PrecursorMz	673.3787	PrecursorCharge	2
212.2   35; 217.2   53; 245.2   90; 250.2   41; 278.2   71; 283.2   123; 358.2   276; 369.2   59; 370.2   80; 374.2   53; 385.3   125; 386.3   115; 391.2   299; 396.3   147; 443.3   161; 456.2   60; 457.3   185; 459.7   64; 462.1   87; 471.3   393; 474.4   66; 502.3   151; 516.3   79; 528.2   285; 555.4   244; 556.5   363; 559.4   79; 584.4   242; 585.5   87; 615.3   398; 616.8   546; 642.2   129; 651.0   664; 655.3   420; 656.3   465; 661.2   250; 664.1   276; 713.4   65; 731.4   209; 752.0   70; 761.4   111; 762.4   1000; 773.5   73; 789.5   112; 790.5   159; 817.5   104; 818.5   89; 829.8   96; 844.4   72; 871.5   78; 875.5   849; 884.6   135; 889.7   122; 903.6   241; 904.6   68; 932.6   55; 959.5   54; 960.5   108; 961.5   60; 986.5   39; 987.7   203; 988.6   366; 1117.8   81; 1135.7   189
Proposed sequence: LPFILFSASGGAR[+10.0083] [99%]
Chemical formula: C57[13C]6H98N12[15N]4O16
Precursor mass error: -0.1 ppm
Matched intensity: 51%
Cleavages seen: 9 of 12
Protein match: Acetyl-coenzyme A carboxylase carboxyl transferase subunit beta (accD, A6QHN5)
Position in protein: 157-169
Organism: Staphylococcus aureus
Precursor neutral mass: 1344.743 Da
Order not shown by the fragments: G10-R13
Ion assignments: 762.4 -> y8, 875.5 -> y9, 616.8 -> y12^2, 615.3 -> y7, 471.3 -> b4, 988.6 -> y10, 556.5 -> a5, 528.2 -> y6, 358.2 -> b3, 584.4 -> b5, 731.4 -> b6, 1135.7 -> y11, 457.3 -> y5, 443.3 -> a4, 790.5 -> a7, 889.7 -> b8, 585.5 -> b5 M+1, 370.2 -> y4, 559.4 -> y11-H2O^2, 871.5 -> b8-H2O, 713.4 -> b6-H2O

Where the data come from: Species: Staphylococcus aureus subsp. aureus str. Newman. The sample: strain: Newman; material: cells; medium: chemically defined medium without methionine; treatment: methionine addition after methionine deprivation; dose: 10 mM methionine. Protease: trypsin. Fragment masses are of low resolution, good to about 0.5 m/z.